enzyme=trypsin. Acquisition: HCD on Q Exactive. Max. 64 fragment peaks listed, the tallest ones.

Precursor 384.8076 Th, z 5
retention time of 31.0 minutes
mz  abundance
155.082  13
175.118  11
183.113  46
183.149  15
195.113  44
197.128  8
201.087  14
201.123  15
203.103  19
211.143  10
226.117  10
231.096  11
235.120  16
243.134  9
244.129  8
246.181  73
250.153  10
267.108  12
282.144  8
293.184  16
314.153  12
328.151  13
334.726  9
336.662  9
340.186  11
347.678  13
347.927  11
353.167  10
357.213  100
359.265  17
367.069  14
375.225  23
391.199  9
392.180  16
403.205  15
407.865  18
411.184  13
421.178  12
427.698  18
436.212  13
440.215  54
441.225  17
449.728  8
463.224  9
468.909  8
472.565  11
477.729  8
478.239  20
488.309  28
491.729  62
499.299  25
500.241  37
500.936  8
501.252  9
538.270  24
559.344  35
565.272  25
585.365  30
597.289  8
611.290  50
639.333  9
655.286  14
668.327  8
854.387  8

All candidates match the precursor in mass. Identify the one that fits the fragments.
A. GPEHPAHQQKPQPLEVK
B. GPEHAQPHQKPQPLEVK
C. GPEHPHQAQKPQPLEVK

Which one? C, GPEHPHQAQKPQPLEVK. Matches among the b and y ions: 15 for A, 15 for B and 17 for C.

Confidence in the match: very high
Fragment assignments: [(155.08, "b2"), (246.18, "y2"), (293.18, "y5++"), (328.15, "b6++"), (340.19, "internal PLE"), (357.21, "y6++"), (375.23, "y3"), (392.18, "b7++"), (403.21, "b11+++"), (421.18, "b4"), (427.70, "b8++"), (478.24, "b13+++"), (488.31, "y4"), (491.73, "b9++"), (585.37, "y5"), (655.29, "b6"), (668.33, "b12++"), (854.39, "b8")]